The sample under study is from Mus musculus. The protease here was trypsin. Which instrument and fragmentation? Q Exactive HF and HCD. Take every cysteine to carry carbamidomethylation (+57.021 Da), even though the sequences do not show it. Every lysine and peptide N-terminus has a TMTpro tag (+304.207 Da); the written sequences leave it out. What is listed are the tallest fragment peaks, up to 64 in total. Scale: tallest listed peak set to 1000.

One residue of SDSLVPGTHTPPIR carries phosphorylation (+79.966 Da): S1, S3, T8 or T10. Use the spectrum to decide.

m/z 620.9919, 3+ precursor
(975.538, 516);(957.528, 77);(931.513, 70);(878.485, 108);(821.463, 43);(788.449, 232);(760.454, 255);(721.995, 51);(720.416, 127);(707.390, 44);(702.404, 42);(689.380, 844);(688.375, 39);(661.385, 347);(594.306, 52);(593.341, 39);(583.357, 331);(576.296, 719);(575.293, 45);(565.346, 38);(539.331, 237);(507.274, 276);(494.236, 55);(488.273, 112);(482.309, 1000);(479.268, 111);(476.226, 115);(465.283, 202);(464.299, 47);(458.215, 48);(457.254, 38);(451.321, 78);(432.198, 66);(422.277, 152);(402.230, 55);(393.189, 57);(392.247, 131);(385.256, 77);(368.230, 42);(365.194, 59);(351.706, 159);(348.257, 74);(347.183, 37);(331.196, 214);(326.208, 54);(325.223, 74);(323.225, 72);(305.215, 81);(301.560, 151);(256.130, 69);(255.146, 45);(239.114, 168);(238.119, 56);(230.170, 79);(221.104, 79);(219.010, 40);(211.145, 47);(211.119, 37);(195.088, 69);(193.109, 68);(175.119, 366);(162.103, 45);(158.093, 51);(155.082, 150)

Placement on S3 fits b1 at 392.247 and b2 at 507.274; placement on S1 does not. Modification at S3 explains y9^2+ at 488.273, y8 at 878.485 and y9 at 975.538; modification at T8 does not. The fragment evidence, y5 at 583.357, y6 at 720.416 and y9 at 975.538, agrees with S3 but not with T10. The peptide is SDS[Phospho]LVPGTHTPPIR; the site is S3.

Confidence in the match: very high
Fragment assignments:
m/z 155.082: PG internal
m/z 158.093: y1-17
m/z 175.119: y1
m/z 211.119: TH-28 internal
m/z 211.145: PI internal
m/z 221.104: TH-18 internal
m/z 238.119: PGT-18 internal
m/z 239.114: TH internal
m/z 256.130: PGT internal
m/z 305.215: tag ion
m/z 351.706: y6-18^2+
m/z 368.230: y3-17
m/z 385.256: y3
m/z 392.247: b1
m/z 393.189: PGTH internal
m/z 402.230: y7-18^2+
m/z 464.299: y4-18
m/z 465.283: y4-17
m/z 479.268: y9-18^2+
m/z 482.309: y4
m/z 488.273: y9^2+
m/z 494.236: PGTHT internal
m/z 507.274: b2
m/z 565.346: y5-18
m/z 576.296: b3-98
m/z 583.357: y5
m/z 689.380: b4-98
m/z 702.404: y6-18
m/z 720.416: y6
m/z 788.449: b5-98
m/z 821.463: y7
m/z 878.485: y8
m/z 957.528: y9-18
m/z 975.538: y9